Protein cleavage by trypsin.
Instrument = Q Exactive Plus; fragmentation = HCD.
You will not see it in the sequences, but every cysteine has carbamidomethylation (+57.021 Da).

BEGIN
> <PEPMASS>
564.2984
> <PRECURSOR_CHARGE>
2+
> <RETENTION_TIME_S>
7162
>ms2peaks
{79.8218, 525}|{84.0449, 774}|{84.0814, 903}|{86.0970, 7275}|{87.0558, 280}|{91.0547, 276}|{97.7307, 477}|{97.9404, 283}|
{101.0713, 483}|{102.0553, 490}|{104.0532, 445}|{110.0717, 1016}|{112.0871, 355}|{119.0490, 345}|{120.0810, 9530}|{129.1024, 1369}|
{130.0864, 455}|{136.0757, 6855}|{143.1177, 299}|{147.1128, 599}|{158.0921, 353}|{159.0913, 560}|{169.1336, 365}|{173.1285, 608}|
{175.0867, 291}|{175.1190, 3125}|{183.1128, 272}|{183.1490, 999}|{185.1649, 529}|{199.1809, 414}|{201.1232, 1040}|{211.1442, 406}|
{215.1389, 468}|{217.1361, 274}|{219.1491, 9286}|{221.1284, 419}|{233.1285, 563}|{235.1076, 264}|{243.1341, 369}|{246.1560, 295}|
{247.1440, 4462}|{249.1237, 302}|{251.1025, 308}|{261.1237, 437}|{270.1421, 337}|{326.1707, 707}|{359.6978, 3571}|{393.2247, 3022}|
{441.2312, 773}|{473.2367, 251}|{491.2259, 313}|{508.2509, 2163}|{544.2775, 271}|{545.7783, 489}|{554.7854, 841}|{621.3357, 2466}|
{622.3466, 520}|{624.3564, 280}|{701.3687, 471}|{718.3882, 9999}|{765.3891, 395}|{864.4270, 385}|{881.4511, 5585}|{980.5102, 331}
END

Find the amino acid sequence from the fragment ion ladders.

The 2+ precursor ion, m/z 564.2984, has neutral mass 1126.582 Da.

Reading the y ions from the C-terminus, with water plus a proton (19.018) as the start:
y1 175.1190: +156.1012 = R
y2 246.1560: +71.0370 = A
y3 393.2247: +147.0687 = F
y4 508.2509: +115.0262 = D
y5 621.3357: +113.0848 = L/I
y6 718.3882: +97.0525 = P
y7 881.4511: +163.0629 = Y
From the last y ion up to MH+: 246.14 = a gap that may be F + V (this step gives no order)

Reading, N- to C-terminus: [246.14 Da]YPLDFAR (unresolved stretches are given as masses). Mass does not tell L from I, so L stands for either.

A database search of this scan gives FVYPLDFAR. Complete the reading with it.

246.14: FV, 246.137 by calculation
Whole peptide: calculated 1126.581 Da, measured 1126.582.

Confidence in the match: almost certain, 99%
Assignments:
| m/z | ion |
|---|---|
| 86.0970 | Imm-L/I |
| 112.0871 | Imm-R-NH3 |
| 120.0810 | Imm-F |
| 136.0757 | Imm-Y |
| 158.0921 | y1-NH3 |
| 175.1190 | y1 |
| 183.1490 | int. PL-CO |
| 211.1442 | int. PL |
| 219.1491 | a2 |
| 233.1285 | int. YP-CO |
| 246.1560 | y2 |
| 247.1440 | b2 |
| 261.1237 | int. YP |
| 326.1707 | int. PLD |
| 359.6978 | y6(2+) |
| 393.2247 | y3 |
| 441.2312 | y7(2+) |
| 473.2367 | int. PLDF |
| 491.2259 | y4-NH3 |
| 508.2509 | y4 |
| 544.2775 | int. PLDFA |
| 621.3357 | y5 |
| 701.3687 | y6-NH3 |
| 718.3882 | y6 |
| 864.4270 | b7-H2O |
| 881.4511 | y7 |